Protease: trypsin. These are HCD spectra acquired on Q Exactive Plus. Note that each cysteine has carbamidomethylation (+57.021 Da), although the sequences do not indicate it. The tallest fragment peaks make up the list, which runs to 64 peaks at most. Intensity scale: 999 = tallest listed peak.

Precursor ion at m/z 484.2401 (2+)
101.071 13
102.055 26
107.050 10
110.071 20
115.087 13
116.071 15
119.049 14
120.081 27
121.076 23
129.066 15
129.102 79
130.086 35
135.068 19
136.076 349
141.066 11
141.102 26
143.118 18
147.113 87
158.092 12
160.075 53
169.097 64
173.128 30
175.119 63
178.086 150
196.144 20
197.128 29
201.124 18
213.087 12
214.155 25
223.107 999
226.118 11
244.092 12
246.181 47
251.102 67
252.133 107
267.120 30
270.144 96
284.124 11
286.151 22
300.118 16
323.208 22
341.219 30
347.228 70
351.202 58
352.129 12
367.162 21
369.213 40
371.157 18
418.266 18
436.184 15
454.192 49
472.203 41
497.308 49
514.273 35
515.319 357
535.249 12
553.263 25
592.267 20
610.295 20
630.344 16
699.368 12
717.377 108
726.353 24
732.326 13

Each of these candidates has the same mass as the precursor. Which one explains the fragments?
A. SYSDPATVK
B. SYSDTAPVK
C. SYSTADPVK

Answer: A
Matches among the b and y ions: 8 for A, 6 for B and 5 for C.

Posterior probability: 0.99
Matched peaks:
m/z 147.113: y1
m/z 246.181: y2
m/z 347.228: y3
m/z 418.266: y4
m/z 515.319: y5
m/z 630.344: y6
m/z 717.377: y7
m/z 251.102: b2
m/z 129.102: y1-H2O
m/z 130.086: y1-NH3
m/z 201.124: y4-NH3^2
m/z 497.308: y5-H2O
m/z 699.368: y7-H2O
m/z 223.107: a2
m/z 141.102: internal PA-CO
m/z 169.097: internal PA
m/z 213.087: internal DP
m/z 252.133: internal PAT-H2O
m/z 270.144: internal PAT
m/z 284.124: internal DPA
m/z 300.118: internal SDP
m/z 369.213: internal PATV
m/z 371.157: internal SDPA
m/z 136.076: immonium Y